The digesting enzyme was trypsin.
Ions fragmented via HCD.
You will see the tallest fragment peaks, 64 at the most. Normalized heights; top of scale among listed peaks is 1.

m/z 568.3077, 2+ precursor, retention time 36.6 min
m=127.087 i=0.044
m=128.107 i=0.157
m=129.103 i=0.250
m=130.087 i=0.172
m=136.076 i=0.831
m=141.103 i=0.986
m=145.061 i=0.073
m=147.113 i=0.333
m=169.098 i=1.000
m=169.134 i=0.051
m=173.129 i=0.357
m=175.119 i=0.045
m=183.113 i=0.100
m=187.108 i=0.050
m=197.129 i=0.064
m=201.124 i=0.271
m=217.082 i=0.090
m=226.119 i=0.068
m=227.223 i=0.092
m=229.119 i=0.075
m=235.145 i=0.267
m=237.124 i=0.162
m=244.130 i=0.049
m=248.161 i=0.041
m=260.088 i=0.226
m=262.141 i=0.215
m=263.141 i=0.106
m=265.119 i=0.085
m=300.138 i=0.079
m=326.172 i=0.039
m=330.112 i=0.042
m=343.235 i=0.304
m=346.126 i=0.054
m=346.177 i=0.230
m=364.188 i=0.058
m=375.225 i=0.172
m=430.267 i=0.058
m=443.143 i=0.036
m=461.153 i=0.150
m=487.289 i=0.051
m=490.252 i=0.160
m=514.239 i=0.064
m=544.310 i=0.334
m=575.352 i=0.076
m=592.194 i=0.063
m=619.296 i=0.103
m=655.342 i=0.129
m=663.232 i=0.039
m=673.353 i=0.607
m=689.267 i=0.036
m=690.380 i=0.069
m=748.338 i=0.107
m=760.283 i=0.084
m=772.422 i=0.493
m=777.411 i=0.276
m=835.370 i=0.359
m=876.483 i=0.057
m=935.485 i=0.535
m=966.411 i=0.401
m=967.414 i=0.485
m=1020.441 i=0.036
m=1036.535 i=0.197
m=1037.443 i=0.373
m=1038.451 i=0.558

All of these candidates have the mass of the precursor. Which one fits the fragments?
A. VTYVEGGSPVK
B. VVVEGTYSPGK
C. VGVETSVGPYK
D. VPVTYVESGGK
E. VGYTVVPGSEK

VTYVEGGSPVK, listed as A. The matched b and y ions number 11 for A, 2 for B, 3 for C, 3 for D and 3 for E.

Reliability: fairly high, 90%
Ion assignments: [(147.113, "y1+"), (343.235, "y3+"), (430.267, "y4+"), (487.289, "y5+"), (544.310, "y6+"), (673.353, "y7+"), (772.422, "y8+"), (935.485, "y9+"), (1036.535, "y10+"), (201.124, "b2+"), (364.188, "b3+"), (129.103, "y1-H2O+"), (130.087, "y1-NH3+"), (235.145, "y5-H2O++"), (655.342, "y7-H2O+"), (183.113, "b2-H2O+"), (346.177, "b3-H2O+"), (173.129, "a2+"), (145.061, "int GS"), (169.134, "int PV-CO"), (197.129, "int PV"), (229.119, "int VE"), (237.124, "int TY-CO"), (263.141, "int YV"), (265.119, "int TY"), (136.076, "Imm-Y")]